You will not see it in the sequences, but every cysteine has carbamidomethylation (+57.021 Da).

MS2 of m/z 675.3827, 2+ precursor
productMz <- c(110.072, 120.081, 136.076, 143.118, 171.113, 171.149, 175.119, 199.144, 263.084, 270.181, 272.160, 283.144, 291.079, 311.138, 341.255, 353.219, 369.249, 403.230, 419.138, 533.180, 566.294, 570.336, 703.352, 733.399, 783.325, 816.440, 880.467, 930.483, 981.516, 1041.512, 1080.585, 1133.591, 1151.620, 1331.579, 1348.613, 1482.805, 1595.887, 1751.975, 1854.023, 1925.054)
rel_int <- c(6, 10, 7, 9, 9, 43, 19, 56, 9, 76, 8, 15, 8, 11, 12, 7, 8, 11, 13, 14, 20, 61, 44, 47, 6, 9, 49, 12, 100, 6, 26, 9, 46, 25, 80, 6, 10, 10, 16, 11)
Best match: VVAVTFYPAGAVR [99%]
PTMs: none
Calculated monoisotopic mass: 1348.7503 Da
Precursor error: +0.4 ppm
Matched intensity: 65%
Bonds covered: 7 of 12
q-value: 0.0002
Order not shown by the fragments: P8-V12
Identified fragments: imm. F = 120.08, imm. Y = 136.08, internal VA-CO = 143.12, internal VA = 171.11, a2 = 171.15, y1 = 175.12, b2 = 199.14, b3 = 270.18, internal AVT = 272.16, internal FY-CO = 283.14, internal FY = 311.14, a4 = 341.26, b4 = 369.25, y6 = 570.34, y7 = 733.40, y8 = 880.47, y9 = 981.52, y10 = 1080.59, y11 = 1151.62

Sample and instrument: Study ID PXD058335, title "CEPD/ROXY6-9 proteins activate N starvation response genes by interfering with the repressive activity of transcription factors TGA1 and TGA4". The sample derives from Arabidopsis thaliana. Sample conditions: strain: Col-0; material: root; treatment: biotin 150 µM, 1 h; extract: streptavidin pull-down of biotinylated proteins. The proteins underwent trypsin digestion. Acquired on Q Exactive HF. Fragments with a clear isotope pattern were recalculated as singly charged ions.